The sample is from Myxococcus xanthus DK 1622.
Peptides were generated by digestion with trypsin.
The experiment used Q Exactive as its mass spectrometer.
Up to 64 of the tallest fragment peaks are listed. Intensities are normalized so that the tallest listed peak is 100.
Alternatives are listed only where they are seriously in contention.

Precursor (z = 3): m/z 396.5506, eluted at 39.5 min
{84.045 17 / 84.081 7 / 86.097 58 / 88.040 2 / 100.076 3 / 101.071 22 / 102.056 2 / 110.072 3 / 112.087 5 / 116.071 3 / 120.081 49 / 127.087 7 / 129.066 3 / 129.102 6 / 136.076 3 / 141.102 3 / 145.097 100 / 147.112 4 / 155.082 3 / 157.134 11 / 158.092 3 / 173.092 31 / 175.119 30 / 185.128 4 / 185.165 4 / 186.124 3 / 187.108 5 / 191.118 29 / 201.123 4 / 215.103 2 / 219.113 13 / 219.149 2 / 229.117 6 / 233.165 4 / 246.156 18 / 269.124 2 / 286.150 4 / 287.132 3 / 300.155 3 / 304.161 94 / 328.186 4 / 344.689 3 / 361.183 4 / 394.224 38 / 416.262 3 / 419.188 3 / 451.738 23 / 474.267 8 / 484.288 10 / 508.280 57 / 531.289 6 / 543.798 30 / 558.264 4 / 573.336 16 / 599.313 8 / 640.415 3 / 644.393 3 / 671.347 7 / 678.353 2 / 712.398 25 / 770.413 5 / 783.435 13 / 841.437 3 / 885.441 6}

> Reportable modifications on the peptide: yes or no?
No modifications to list.

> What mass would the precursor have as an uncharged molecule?
Result 1186.630 Da; calc: (m/z − 1.00728) × 3.

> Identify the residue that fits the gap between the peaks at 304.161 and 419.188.
The peaks are 115.027 apart, matching aspartate (D) with residue mass 115.027.

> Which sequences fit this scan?
TALDVLRDER
Confidence: almost certain
Other contenders: none close

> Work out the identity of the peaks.
| m/z | ion |
|---|---|
| 84.045 | imm(E-H2O) |
| 86.097 | imm(L/I) |
| 88.040 | imm(D) |
| 102.056 | imm(E) |
| 112.087 | imm(R-NH3) |
| 145.097 | a2 |
| 155.082 | b2-H2O |
| 157.134 | int(AL-CO) |
| 158.092 | y1-NH3 |
| 173.092 | b2 |
| 175.119 | y1 |
| 185.128 | int(AL) |
| 187.108 | int(DV-CO) |
| 201.123 | int(LD-CO) |
| 215.103 | int(DV) |
| 229.117 | int(LD) |
| 286.150 | y2-H2O |
| 287.132 | y2-NH3 |
| 300.155 | int(ALD) |
| 304.161 | y2 |
| 328.186 | int(LDV) |
| 344.689 | y5++ |
| 394.224 | y6++ |
| 419.188 | y3 |
| 451.738 | y7++ |
| 484.288 | int(DVLR) |
| 508.280 | y8++ |
| 543.798 | y9++ |
| 558.264 | y4-NH3 |
| 671.347 | y5-NH3 |
| 770.413 | y6-NH3 |
| 885.441 | y7-NH3 |

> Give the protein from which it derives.
ornithine aminotransferase (rocD, Q1CVT9), residues 306 to 315.

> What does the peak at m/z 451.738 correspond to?
m/z 451.738 represents y7++, namely the last 7 residues (DVLRDER), charge 2+.

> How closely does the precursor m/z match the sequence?
The theoretical value, m/z 396.5508, yields a relative error of -0.5 ppm.

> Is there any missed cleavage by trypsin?
The count is 1, after R7.